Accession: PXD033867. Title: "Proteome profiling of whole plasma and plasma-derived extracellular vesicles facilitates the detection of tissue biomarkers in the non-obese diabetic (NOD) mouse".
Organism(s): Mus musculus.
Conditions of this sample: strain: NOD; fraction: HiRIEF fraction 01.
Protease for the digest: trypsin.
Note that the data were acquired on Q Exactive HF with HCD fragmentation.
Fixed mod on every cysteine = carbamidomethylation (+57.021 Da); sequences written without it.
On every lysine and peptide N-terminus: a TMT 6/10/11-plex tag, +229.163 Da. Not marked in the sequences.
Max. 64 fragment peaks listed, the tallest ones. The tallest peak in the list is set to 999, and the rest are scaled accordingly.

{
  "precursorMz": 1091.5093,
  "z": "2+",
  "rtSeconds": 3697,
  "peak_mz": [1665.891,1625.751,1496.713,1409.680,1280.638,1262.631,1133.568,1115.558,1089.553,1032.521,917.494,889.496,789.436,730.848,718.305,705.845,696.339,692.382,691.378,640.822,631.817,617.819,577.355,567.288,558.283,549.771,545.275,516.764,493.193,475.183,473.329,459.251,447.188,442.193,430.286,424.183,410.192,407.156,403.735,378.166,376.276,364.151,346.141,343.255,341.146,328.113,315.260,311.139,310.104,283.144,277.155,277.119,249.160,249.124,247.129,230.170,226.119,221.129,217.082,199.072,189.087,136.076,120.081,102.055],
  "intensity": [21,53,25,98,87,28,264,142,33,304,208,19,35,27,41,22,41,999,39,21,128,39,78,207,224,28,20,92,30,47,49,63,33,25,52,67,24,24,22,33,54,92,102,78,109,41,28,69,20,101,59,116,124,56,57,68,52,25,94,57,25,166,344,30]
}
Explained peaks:
- 247.129: y2
- 410.192: y3
- 343.255: b1
- 430.286: b2
- 577.355: b3
- 692.382: b4
- 789.436: b5
- 917.494: b6
- 1032.521: b7
- 1133.568: b8
- 1280.638: b9
- 1409.680: b10
- 1496.713: b11
- 1625.751: b12
- 1115.558: b8-H2O
- 1262.631: b9-H2O
- 315.260: a1
- 889.496: a6
- 189.087: int(DT-CO)
- 199.072: int(DT-H2O)
- 217.082: int(DT)
- 221.129: int(TF-CO)
- 226.119: int(PQ)
- 249.124: int(TF)
- 249.160: int(YL-CO)
- 277.119: int(FE)
- 277.155: int(YL)
- 283.144: int(FY-CO)
- 311.139: int(FY)
- 341.146: int(DPQ)
- 346.141: int(DTF-H2O)
- 364.151: int(DTF)
- 378.166: int(TFE)
- 442.193: int(PQDT)
- 447.188: int(SFDP)
- 493.193: int(DTFE)
- 718.305: int(PQDTFE)
- 102.055: imm(E)
- 120.081: imm(F)
- 136.076: imm(Y)
- 230.170: whole tag
Assignment: ISFDPQDTFESEFYLD
Estimated probability: 99%
Modified residues: only the fixed ones
Monoisotopic mass: 2180.9993 Da
Backbone bonds with an ion: 14 of 15
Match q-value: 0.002
Specificity: one end was not made by the enzyme
Order not fixed by the main ion series: L15-D16